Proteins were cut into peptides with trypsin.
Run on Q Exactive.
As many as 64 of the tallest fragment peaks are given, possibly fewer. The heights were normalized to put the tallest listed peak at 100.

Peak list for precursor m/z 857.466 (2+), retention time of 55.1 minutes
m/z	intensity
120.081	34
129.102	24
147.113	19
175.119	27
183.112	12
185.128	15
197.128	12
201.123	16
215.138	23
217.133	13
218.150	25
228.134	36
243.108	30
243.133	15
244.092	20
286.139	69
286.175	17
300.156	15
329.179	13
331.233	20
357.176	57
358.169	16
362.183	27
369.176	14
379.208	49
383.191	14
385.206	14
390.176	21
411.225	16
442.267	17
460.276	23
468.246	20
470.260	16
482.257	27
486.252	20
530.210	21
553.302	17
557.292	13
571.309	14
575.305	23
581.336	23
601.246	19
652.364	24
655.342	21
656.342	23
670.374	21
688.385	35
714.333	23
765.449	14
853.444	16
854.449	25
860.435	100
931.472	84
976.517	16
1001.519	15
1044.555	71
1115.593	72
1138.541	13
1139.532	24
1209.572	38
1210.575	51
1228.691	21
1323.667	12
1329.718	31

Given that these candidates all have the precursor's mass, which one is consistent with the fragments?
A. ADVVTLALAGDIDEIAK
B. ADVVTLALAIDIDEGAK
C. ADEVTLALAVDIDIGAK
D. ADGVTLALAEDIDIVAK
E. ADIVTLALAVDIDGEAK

A, sequence ADVVTLALAGDIDEIAK.

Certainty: 99%
Peak annotations:
m/z 860.435: y8
m/z 931.472: y9
m/z 1115.593: y11
m/z 1044.555: y10
m/z 286.139: b3
m/z 688.385: y6
m/z 1329.718: y13
m/z 218.150: y2
m/z 652.364: b7-H2O
m/z 129.102: y1-H2O
m/z 460.276: y4
m/z 575.305: y5
m/z 215.138: TL internal
m/z 670.374: b7
m/z 468.246: b5-H2O
m/z 486.252: b5
m/z 331.233: y3
m/z 244.092: AGD internal
m/z 147.113: y1
m/z 286.175: TLA internal
m/z 442.267: y4-H2O
m/z 201.123: y2-NH3
m/z 185.128: LA internal
m/z 243.133: EI internal
m/z 385.206: b4
m/z 765.449: b8-H2O
m/z 557.292: y5-H2O
m/z 197.128: TL-H2O internal
Likely co-fragmented peptide: LNELLEFPTPFTYK, charge 2, m/z 856.45; its peaks: b2 228.134, b3 357.176, y3 411.225, b4 470.260, y5 655.342, y7 853.444